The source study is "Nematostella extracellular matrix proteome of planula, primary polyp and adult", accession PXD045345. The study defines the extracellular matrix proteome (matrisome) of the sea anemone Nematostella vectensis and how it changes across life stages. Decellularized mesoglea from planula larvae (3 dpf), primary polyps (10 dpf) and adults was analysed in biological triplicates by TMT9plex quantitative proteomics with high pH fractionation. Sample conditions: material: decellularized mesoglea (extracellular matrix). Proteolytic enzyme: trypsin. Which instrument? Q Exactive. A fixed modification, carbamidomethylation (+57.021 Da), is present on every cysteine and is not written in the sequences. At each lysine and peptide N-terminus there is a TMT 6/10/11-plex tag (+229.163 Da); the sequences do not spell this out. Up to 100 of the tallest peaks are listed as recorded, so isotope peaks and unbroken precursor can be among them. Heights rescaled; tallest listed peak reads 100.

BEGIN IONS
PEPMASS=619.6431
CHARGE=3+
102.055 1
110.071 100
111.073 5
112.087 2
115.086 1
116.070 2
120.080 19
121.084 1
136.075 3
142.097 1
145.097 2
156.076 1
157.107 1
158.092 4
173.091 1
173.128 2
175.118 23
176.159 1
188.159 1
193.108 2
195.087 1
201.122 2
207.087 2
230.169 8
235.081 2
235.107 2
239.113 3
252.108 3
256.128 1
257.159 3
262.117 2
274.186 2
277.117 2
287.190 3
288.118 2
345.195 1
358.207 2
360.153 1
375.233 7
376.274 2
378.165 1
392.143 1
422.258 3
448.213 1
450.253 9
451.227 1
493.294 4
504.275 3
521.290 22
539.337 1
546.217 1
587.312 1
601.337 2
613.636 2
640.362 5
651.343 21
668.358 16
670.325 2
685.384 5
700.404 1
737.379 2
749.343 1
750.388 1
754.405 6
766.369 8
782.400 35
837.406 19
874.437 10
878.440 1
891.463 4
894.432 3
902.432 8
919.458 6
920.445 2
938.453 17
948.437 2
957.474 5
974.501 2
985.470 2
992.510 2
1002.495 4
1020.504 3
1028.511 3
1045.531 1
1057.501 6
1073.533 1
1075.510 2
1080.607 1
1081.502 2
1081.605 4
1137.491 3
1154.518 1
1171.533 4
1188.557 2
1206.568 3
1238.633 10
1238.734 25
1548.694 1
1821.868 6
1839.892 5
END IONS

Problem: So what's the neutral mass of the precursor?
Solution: M = (m/z − 1.00728) × 3 = 1855.907 Da.

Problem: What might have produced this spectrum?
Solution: GYAFNHTADFETVR - 99%

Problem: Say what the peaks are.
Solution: {"102.06": "Imm-E", "110.07": "Imm-H", "111.07": "Imm-H iso1", "112.09": "Imm-R-NH3", "120.08": "Imm-F", "121.08": "Imm-F iso1", "136.08": "Imm-Y", "145.10": "int(TA-CO)", "157.11": "y1-H2O", "158.09": "y1-NH3", "173.09": "int(TA)", "173.13": "int(TV-CO)", "175.12": "y1", "201.12": "int(TV)", "230.17": "cleaved tag", "235.11": "int(YA)", "239.11": "int(HT)", "252.11": "int(NH)", "257.16": "y2-NH3", "262.12": "int(FN)", "274.19": "y2", "277.12": "int(FE)", "287.19": "b1", "288.12": "int(TAD)", "358.21": "y3-NH3", "360.15": "int(FET-H2O)", "375.23": "y3", "378.17": "int(FET)", "392.14": "int(DFE)", "422.26": "a2", "450.25": "b2", "451.23": "b6-H2O++", "493.29": "a3", "504.28": "y4", "521.29": "b3", "613.64": "p-H2O+++", "640.36": "a4", "651.34": "y5", "668.36": "b4", "749.34": "y6-NH3", "754.41": "a5", "766.37": "y6", "782.40": "b5", "837.41": "y7", "891.46": "a6", "902.43": "b6-NH3", "919.46": "b6", "920.45": "y8-H2O", "938.45": "y8", "992.51": "a7", "1002.50": "b7-H2O", "1020.50": "b7", "1057.50": "y9-H2O", "1073.53": "b8-H2O", "1075.51": "y9", "1171.53": "y10-H2O", "1188.56": "b9-H2O", "1206.57": "b9"}

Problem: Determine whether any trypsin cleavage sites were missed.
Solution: Zero.

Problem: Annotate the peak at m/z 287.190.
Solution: That peak, m/z 287.190, is b1: the first residue (G), charge 1+.

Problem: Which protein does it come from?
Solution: Uncharacterized protein (NEMVEDRAFT_v1g186733, A7S7W1), residues 201 to 214.

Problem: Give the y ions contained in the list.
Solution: y1, y2, y3, y4, y5, y6, y7, y8 and y9.